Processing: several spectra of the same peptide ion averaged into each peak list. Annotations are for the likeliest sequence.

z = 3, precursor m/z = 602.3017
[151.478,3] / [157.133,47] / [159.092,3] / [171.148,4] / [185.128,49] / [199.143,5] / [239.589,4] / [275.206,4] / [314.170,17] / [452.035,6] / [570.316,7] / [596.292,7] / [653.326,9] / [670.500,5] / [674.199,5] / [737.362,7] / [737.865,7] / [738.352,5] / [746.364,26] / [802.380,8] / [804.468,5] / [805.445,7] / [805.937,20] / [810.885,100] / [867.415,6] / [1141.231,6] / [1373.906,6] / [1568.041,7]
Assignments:
157.133	a2
159.092	immonium W
185.128	b2
275.206	y2
314.170	b3
596.292	prec-H2O^3
653.326	y10^2
737.362	y11-H2O^2
737.865	y11-H2O^2+i
746.364	y11^2
802.380	y12-NH3^2
810.885	y12^2
Candidates:
  ALEWLADIW(+15.99)WDDKK, 40%
  ALEWLADIWW(+15.99)DDKK, 40%
  ALEW(+15.99)LADIWWDDKK, 5%

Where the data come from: How were the ions fragmented? By HCD.